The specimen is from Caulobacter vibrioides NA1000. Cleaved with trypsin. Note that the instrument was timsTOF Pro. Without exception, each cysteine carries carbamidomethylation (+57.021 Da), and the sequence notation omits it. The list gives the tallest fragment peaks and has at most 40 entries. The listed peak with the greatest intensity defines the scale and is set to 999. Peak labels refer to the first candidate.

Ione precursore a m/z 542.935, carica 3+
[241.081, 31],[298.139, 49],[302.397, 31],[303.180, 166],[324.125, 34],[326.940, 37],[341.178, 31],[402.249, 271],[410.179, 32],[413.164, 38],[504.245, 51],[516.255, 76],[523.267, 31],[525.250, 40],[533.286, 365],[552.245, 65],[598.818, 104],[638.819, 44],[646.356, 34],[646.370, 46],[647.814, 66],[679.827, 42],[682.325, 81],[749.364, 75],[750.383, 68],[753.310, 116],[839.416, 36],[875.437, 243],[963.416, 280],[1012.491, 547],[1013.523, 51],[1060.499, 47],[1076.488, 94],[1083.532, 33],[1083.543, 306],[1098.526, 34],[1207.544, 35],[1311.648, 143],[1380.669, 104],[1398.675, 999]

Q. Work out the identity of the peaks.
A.
b3-H2O 298.139
y3 303.180
y4 402.249
b4-H2O 413.164
y5-NH3 516.255
y5 533.286
y11²⁺ 598.818
y6 646.370
y12-NH3²⁺ 647.814
y14²⁺ 749.364
y8 875.437
b9-H2O 963.416
y9 1012.491
b10-H2O 1076.488
y10 1083.532
b11-H2O 1207.544
y12 1311.648
y13-H2O 1380.669
y13 1398.675

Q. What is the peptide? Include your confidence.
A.
1. EVSDLAHDNLMVAGR | 0.99

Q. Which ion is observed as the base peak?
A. The ion y13 gives the peak at m/z 1398.675; it corresponds to the last 13 residues (SDLAHDNLMVAGR), charge 1+.

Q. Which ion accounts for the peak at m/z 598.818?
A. The identity of the m/z 598.818 peak is y11²⁺: the last 11 residues (LAHDNLMVAGR), charge 2+.

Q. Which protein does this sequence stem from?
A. TonB-dependent receptor (CCNA_01189, A0A0H3C7B9), residues 443 to 457.

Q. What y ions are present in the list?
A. y3, y4, y5, y6, y8, y9, y10, y11, y12, y13 and y14.